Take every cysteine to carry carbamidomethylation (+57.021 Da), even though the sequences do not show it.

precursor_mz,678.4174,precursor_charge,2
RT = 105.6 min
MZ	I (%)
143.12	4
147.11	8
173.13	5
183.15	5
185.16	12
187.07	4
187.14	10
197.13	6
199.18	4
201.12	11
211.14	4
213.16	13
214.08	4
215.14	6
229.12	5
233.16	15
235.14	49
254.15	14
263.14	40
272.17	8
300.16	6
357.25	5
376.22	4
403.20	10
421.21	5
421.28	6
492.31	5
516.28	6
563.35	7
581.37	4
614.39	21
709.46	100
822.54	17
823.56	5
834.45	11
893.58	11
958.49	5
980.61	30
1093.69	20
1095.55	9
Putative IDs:
1) YVISAIPPILAAK (prob. 99%)
Modified residues: none
Elemental formula: C66H110N14O16
Precursor mass error: -1.6 ppm
Matched intensity: 68%
Bond coverage: 6 of 12
Observed mass: 1354.820 Da
Annotated peaks: y(1) = 147.11; internal IP-28 = 183.15; internal VI-28 = 185.16; y(2)-17 = 201.12; internal IP = 211.14; internal VI = 213.16; a(2) = 235.14; b(2) = 263.14; b(3) = 376.22; internal IPPI = 421.28; internal PPILA = 492.31; b(5)-18 = 516.28; internal PPILAA = 563.35; y(7) = 709.46; y(8) = 822.54; y(9) = 893.58; y(10) = 980.61; y(11) = 1093.69

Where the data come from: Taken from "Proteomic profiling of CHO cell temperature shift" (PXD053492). The sample analysed here came from Cricetulus griseus. Recorded for this sample: strain: CHO-K1 (monoclonal antibody producing); material: cells; medium: SFM-II; treatment: temperature shift to 31 °C. Proteins were digested with trypsin. Instrument: Orbitrap Eclipse, HCD.